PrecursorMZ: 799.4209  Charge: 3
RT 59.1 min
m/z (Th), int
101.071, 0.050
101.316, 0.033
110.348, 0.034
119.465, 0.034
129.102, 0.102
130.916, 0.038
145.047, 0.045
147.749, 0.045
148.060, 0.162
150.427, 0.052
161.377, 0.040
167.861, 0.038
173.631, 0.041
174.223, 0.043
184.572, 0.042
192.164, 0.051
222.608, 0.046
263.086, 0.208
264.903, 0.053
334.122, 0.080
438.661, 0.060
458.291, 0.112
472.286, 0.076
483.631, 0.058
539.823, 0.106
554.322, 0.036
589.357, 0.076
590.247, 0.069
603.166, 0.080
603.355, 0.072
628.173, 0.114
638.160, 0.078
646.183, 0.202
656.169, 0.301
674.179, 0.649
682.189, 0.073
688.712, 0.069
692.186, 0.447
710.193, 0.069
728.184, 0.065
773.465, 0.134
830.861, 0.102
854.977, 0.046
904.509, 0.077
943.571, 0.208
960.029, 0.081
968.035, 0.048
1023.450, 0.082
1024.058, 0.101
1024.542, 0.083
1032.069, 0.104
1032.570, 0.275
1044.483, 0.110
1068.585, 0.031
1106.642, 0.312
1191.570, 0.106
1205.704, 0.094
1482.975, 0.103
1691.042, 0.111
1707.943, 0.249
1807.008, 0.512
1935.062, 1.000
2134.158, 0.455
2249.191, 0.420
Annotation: {"y1": 148.060, "y2": 263.086, "y3": 334.122, "y5": 590.247, "b6": 773.465, "b8": 943.571, "b8++": 472.286, "b9": 1106.642, "b10": 1205.704, "b10++": 603.355, "b15": 1707.943, "b16": 1807.008, "b17": 1935.062, "b17++": 968.035, "b18++": 1032.069, "b19": 2134.158, "b20": 2249.191, "imm. Q": 101.071}
Proposed peptide: IRKFLDGIYVSEKGTVQQADE, 99%
PTMs: none; Backbone bonds with an ion: 10 of 20; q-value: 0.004; Protein's organism: Homo sapiens; Measured neutral mass: 2395.241 Da

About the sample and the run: Organism: Homo sapiens. The experiment did not involve protease digestion of the sample. Instrument used: Orbitrap Fusion Lumos.